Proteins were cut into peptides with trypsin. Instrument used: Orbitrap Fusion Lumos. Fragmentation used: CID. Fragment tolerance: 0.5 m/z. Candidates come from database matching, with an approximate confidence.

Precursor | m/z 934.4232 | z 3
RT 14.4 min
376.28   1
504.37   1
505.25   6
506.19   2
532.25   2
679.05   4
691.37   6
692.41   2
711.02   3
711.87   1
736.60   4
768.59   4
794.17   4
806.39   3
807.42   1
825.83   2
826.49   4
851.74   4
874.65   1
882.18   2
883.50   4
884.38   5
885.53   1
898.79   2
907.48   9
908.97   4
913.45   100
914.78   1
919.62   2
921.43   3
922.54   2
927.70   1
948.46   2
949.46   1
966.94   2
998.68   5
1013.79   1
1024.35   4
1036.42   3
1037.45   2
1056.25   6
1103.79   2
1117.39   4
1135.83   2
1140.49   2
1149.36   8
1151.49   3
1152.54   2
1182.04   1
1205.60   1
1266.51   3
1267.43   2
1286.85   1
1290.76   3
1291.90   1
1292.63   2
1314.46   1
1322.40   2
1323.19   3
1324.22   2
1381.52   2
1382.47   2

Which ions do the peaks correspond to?
y2 (505.25), y5 (806.39), y6 (921.43), y7 (1036.42), y8 (1151.49), y9 (1266.51), y10 (1381.52), b7 (948.46), b9++ (711.02), b10++ (768.59), b11++ (825.83), b12++ (883.50), b14++ (998.68), b17++ (1149.36), y2 iso1 (506.19), y5 iso1 (807.42), y6 iso1 (922.54), b7 iso1 (949.46), y7 iso1 (1037.45), y8 iso1 (1152.54), y9 iso1 (1267.43), y10 iso1 (1382.47)

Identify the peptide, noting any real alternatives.
  [TMT6plex]-SNTPM[Oxidation]GDK[TMT6plex]DDDDDDDADEK[TMT6plex] (99%)